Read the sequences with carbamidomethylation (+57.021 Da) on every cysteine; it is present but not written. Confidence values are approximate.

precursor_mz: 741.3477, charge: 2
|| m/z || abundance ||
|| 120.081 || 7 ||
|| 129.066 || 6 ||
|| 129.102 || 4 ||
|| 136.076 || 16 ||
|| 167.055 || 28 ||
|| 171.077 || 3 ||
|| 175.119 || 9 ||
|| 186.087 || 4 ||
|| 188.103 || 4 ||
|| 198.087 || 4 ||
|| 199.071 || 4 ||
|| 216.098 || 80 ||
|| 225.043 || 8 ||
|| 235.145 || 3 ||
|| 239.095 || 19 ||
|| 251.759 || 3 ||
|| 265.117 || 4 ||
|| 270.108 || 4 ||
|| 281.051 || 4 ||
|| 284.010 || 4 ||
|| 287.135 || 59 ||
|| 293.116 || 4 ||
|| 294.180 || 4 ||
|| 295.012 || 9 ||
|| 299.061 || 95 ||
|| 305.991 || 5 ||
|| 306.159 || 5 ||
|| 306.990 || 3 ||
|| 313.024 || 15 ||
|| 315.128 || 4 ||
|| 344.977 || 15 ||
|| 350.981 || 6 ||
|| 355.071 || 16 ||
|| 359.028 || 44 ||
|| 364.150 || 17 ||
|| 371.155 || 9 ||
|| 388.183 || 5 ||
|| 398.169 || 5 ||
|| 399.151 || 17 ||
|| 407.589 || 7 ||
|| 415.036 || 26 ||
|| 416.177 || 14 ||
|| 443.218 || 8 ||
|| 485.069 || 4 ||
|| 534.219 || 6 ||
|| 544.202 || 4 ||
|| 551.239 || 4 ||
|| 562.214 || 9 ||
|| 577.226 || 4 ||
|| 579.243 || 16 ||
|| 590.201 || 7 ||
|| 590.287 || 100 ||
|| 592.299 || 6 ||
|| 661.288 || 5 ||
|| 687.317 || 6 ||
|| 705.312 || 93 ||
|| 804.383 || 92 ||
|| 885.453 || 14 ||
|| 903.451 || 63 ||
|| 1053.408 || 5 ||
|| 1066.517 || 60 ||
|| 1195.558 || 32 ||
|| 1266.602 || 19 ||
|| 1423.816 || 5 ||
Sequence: TNAEYVVN(deam)FHMR [0.99]
Monoisotopic mass: 1480.6769 Da
Share of listed intensity explained: 65%
Cleavages seen: 10 of 11
Neutral mass: 1480.681 Da
Stretches of unproven order: T1-N2
Peaks accounted for:
- 120.081: imm(F)
- 136.076: imm(Y)
- 175.119: y(1)
- 186.087: int(NA)
- 188.103: a(2)
- 198.087: b(2)-H2O
- 199.071: b(2)-NH3
- 216.098: b(2)
- 270.108: b(3)-NH3
- 287.135: b(3)
- 306.159: y(2)
- 315.128: int(NAE)
- 364.150: int(AEY)
- 388.183: a(4)
- 398.169: b(4)-H2O
- 399.151: b(4)-NH3
- 416.177: b(4)
- 443.218: y(3)
- 562.214: b(5)-NH3
- 579.243: b(5)
- 590.287: y(4)
- 661.288: b(6)-NH3
- 705.312: y(5)
- 804.383: y(6)
- 903.451: y(7)
- 1066.517: y(8)
- 1195.558: y(9)
- 1266.602: y(10)

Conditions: The sample under study is from Homo sapiens. Digestion of the proteins employed trypsin. Spectra were acquired by HCD fragmentation.